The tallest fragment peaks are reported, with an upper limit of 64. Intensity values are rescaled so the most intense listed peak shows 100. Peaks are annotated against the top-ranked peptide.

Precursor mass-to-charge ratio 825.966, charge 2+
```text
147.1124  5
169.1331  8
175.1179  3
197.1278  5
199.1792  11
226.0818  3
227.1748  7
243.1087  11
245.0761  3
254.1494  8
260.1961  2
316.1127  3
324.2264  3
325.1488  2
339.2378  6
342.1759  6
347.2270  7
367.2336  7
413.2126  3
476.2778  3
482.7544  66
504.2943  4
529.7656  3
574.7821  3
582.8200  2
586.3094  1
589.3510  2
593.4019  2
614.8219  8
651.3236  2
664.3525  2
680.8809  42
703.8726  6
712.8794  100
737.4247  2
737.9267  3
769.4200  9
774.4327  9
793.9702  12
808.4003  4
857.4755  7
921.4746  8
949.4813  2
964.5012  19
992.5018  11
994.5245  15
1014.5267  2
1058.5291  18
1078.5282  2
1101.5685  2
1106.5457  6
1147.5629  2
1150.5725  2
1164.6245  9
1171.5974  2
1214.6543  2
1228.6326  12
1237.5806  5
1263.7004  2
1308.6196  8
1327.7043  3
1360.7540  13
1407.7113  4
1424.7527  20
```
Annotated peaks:
y1 147.11
PV-CO internal 169.13
PV internal 197.13
a2 199.18
b2 227.17
PVG internal 254.15
y2 260.20
b3 324.23
y3 347.23
LPVG internal 367.23
y4 476.28
PVGIH internal 504.29
y9 2+ 529.77
y11-CH4SO 2+ 582.82
y10 2+ 586.31
y5 589.35
b6 593.40
y11 2+ 614.82
PVGIHM(+15.99) internal 651.32
y12 2+ 664.35
y13-CH4SO 2+ 680.88
y13-H2O 2+ 703.87
y13 2+ 712.88
y14-CH4SO 2+ 737.42
y14 2+ 769.42
y7 774.43
prec-CH4SO 2+ 793.97
y8-CH4SO 857.48
y8 921.47
y9-CH4SO 994.52
y9 1058.53
y10 1171.60
y11 1228.63
y12-CH4SO 1263.70
y12 1327.70
y13-CH4SO 1360.75
y13-NH3 1407.71
y13 1424.75
Interpretation: ILPVGIHM(+15.99)GQIESIK (confidence 99%)
Formula: C74H127N19O21S; Measured neutral mass: 1649.917 Da

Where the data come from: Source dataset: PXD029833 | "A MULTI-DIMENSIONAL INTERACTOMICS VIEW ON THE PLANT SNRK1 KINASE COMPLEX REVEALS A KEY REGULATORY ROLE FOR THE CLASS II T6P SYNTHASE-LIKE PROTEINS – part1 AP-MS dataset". Organism of origin: Arabidopsis thaliana. Proteins were subjected to digestion with trypsin.